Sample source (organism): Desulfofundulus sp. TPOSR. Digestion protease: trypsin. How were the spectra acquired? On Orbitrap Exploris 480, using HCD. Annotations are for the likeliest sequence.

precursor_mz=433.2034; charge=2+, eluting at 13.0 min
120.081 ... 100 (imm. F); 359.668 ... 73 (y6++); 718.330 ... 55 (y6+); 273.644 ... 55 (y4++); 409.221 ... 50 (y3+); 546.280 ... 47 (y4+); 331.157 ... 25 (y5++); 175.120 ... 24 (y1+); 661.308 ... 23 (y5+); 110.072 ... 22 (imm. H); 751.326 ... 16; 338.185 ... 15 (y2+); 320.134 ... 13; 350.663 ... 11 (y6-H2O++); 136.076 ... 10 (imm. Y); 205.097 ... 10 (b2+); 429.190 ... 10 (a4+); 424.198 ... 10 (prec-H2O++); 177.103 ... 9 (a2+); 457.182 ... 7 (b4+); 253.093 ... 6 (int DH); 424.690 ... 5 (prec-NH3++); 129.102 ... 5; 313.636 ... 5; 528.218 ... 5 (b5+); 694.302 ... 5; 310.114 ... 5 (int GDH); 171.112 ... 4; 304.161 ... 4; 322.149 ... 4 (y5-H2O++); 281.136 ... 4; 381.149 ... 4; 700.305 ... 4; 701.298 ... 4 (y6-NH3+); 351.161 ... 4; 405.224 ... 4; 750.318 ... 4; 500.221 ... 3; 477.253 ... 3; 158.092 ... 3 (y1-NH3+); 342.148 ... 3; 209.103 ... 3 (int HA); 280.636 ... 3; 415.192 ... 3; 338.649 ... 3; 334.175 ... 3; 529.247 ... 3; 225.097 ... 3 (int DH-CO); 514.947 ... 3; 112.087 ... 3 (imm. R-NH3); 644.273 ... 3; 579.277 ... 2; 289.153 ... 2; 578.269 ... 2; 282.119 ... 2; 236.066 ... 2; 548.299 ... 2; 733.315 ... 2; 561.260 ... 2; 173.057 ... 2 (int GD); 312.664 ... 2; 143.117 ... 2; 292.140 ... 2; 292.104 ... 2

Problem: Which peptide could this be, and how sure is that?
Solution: {"FGDHAYR": 0.99}

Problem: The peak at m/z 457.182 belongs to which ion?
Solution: The peak at m/z 457.182 is b4+: the first 4 residues (FGDH), charge 1+.

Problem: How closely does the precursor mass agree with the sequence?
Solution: The computed m/z is 433.2012; the error is therefore +5.1 ppm.

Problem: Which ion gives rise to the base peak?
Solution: Ion imm. F is the peak at m/z 120.081: the immonium ion of phenylalanine.